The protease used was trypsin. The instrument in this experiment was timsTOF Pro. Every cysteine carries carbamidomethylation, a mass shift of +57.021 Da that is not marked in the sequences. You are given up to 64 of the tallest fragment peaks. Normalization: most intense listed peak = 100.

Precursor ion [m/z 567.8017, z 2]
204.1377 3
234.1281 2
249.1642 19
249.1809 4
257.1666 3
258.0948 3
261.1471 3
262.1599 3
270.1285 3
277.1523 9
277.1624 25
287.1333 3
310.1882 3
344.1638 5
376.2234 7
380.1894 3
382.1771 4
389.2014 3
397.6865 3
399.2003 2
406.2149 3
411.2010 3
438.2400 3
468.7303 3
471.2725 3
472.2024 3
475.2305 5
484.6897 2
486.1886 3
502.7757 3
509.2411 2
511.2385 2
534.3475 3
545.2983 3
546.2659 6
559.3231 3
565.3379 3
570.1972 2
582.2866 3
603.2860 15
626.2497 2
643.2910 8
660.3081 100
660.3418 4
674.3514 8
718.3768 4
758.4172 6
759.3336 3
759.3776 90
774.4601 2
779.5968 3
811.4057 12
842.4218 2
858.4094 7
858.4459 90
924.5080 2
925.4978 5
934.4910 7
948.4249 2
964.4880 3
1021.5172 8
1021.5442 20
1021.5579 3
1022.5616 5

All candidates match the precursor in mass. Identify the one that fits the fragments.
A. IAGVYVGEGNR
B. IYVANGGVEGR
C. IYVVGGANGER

Answer C: IYVVGGANGER. b and y ions with a match: 3 for A, 6 for B and 10 for C.

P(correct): 99%
Peak annotations:
* 249.1642 = a2
* 277.1523 = b2
* 287.1333 = y2-NH3
* 376.2234 = b3
* 380.1894 = y8^2
* 475.2305 = y4
* 546.2659 = y5
* 603.2860 = y6
* 643.2910 = y7-NH3
* 660.3081 = y7
* 759.3776 = y8
* 858.4459 = y9
* 1021.5172 = y10